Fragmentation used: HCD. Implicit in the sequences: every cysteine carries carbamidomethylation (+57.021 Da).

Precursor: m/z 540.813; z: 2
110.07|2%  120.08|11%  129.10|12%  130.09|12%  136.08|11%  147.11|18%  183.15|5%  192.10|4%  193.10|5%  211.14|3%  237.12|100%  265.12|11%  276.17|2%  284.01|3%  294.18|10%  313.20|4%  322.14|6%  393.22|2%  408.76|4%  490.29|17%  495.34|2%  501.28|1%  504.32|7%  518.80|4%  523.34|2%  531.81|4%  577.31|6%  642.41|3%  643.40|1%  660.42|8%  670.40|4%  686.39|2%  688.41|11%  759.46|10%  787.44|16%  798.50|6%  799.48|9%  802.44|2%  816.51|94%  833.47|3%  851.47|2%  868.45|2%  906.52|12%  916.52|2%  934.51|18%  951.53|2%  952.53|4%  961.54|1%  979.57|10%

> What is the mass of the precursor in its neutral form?
The calculation (m/z − 1.00728) × 2 returns 1079.611 Da.

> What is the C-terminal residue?
Residue: lysine (K).

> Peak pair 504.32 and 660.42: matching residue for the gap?
The distance between the peaks is 156.10, which fits the residue mass of arginine (R), 156.10.

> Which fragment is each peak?
147.11 y1+; 294.18 y2+; 504.32 y4+; 660.42 y5+; 816.51 y7+; 408.76 y7++; 979.57 y8+; 490.29 y8++; 265.12 b2+; 322.14 b3+; 577.31 b5+; 787.44 b7+; 934.51 b8+; 129.10 y1-H2O+; 130.09 y1-NH3+; 276.17 y2-H2O+; 643.40 y5-NH3+; 799.48 y7-NH3+; 237.12 a2+; 906.52 a8+; 531.81 p-H2O++; 183.15 internal PL-CO; 211.14 internal PL; 313.20 internal GVR; 120.08 F immonium; 136.08 Y immonium

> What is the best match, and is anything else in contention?
TYGVRPLFK
Estimated probability: 0.99

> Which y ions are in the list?
y1, y2, y4, y5, y7 and y8.

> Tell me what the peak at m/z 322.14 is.
Peak m/z 322.14 -> b3+: the first 3 residues (TYG), charge 1+.

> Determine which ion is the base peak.
Identity of m/z 237.12: a2+ - the first 2 residues (TY), charge 1+, minus CO.